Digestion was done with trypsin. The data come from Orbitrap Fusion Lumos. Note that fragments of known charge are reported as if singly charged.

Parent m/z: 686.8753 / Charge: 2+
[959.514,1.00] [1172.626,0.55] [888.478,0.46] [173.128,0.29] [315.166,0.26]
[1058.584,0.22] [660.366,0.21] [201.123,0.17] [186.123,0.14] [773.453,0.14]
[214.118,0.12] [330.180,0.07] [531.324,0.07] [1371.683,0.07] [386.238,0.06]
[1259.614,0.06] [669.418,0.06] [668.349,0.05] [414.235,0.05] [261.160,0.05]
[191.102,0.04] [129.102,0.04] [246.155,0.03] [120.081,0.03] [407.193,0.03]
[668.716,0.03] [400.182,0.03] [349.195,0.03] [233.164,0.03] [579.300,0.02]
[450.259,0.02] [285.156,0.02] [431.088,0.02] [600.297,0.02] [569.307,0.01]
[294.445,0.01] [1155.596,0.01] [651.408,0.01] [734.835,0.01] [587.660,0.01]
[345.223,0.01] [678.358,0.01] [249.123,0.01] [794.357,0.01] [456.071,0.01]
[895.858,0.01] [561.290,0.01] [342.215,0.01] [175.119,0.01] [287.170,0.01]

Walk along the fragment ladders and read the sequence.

The precursor sits at m/z 686.8753 with charge 2+, so the neutral mass is 1371.736 Da.

y series (read from the C-terminus; start 19.018, water plus a proton):
y1 175.119: +156.101 = R
y2 246.155: +71.036 = A
y3 345.223: +99.068 = V
y5 531.324: +186.101 = a gap that fits S + V (order open)
y6 660.366: +129.042 = E
y7 773.453: +113.087 = L/I
y8 888.478: +115.025 = D
y9 959.514: +71.036 = A
y10 1058.584: +99.070 = V
y11 1172.626: +114.042 = N
From the end of the y ladder to the whole peptide (MH+): 200.12 = a gap that fits L/I + S, or T + V (order open)

b series from the N-terminal end, starting value H+ (1.007):
b2 201.123: +200.116 = a gap that fits L/I + S, or T + V (order open)
b3 315.166: +114.043 = N
b4 414.235: +99.069 = V
b? 600.297: +186.062 = a gap that fits W, or A + D, or E + G (order open)

Combined: {200.116}NVADLE{186.101}VAR. These steps give only the mass of each gap. L stands for leucine or isoleucine, which have the same mass.

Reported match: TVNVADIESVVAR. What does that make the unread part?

Gap 200.116 -> TV (200.116)
Gap 186.101 -> SV (186.100)
Total: 1371.736 Da calculated, 1371.736 Da from the precursor.

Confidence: firm, 99%
Fragment matches: 173.128 is a2, 175.119 is y1, 186.123 is internal-VN-CO, 201.123 is b2, 214.118 is internal-VN, 246.155 is y2, 285.156 is internal-NVA, 287.170 is a3, 315.166 is b3, 345.223 is y3, 386.238 is a4, 400.182 is internal-NVAD, 414.235 is b4, 531.324 is y5, 600.297 is b6, 660.366 is y6, 678.358 is p-NH3²⁺, 773.453 is y7, 888.478 is y8, 959.514 is y9, 1058.584 is y10, 1155.596 is y11-NH3, 1172.626 is y11